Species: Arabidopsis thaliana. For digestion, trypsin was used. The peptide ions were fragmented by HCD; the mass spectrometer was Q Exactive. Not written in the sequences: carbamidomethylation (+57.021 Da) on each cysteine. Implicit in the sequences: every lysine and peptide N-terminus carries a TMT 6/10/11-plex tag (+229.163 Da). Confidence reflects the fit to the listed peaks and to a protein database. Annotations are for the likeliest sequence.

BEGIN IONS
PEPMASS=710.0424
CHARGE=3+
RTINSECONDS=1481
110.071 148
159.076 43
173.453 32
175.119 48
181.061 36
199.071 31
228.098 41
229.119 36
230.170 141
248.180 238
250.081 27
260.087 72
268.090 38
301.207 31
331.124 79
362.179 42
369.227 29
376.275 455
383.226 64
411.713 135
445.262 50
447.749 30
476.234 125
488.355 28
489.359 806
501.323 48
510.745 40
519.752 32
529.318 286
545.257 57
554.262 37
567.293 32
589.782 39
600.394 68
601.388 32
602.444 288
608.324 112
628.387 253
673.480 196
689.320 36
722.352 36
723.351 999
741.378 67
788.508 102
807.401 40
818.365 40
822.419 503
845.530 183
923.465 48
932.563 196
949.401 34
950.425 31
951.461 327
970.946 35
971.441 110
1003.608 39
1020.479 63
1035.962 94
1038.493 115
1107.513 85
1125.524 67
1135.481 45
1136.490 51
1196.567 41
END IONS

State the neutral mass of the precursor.
2127.105 Da, which is the difference m/z − 1.00728 multiplied by 3.

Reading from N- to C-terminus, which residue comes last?
K (lysine).

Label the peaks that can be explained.
376.275 (y1+), 489.359 (y2+), 602.444 (y3+), 673.480 (y4+), 788.508 (y5+), 845.530 (y6+), 932.563 (y7+), 301.207 (b1+), 445.262 (b3+), 608.324 (b4+), 723.351 (b5+), 822.419 (b6+), 951.461 (b7+), 1038.493 (b8+), 1125.524 (b9+), 1196.567 (b10+), 1020.479 (b8-H2O+), 1107.513 (b9-H2O+), 923.465 (a7+), 159.076 (int SA), 229.119 (int VE), 260.087 (int SGD), 331.124 (int ASGD), 230.170 (cleaved tag)

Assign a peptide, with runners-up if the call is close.
1) ASGYDVESSASGDAILK - 99%

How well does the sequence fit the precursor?
Referenced to the computed m/z of 710.0440, the error is -2.2 ppm.

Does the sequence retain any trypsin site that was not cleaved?
There are none.

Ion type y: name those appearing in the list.
y1, y2, y3, y4, y5, y6 and y7.

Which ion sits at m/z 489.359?
m/z 489.359 is y2+: the last 2 residues (LK), charge 1+.